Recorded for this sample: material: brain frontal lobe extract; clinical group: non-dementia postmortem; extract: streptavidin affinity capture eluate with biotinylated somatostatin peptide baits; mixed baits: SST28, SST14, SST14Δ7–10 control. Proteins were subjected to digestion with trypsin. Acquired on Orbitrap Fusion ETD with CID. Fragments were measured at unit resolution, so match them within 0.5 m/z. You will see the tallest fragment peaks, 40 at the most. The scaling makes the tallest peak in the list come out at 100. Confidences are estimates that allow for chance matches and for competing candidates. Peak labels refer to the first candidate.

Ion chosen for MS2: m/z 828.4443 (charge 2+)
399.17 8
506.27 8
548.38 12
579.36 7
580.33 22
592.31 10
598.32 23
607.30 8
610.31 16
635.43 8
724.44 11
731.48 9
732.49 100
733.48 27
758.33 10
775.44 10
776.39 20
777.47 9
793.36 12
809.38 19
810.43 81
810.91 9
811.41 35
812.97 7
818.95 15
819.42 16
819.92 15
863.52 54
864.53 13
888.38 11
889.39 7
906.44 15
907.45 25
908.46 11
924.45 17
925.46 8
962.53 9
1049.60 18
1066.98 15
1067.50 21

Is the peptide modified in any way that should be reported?
Yes, modified as follows: an iTRAQ 8-plex tag on K12.

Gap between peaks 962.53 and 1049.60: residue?
The separation is 87.07, consistent with serine (S) at residue mass 87.03.

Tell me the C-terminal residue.
K, that is, lysine.

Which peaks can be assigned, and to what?
732.49 (y4); 863.52 (y5); 733.48 (y4 13C); 907.45 (b8-NH3); 776.39 (b7-NH3); 1049.60 (y7); 924.45 (b8); 819.42 (p-H2O^2); 906.44 (b8-H2O); 864.53 (y5 13C); 793.36 (b7); 548.38 (y2); 908.46 (b8-NH3 13C); 775.44 (b7-H2O); 962.53 (y6); 777.47 (b7-NH3 13C); 925.46 (b8 13C); 635.43 (y3); 607.30 (b5); 579.36 (a5)

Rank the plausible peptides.
IMNTFSVMPSPK[iTRAQ8plex]
Confidence in the match: 99%

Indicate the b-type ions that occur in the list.
b5, b7 and b8.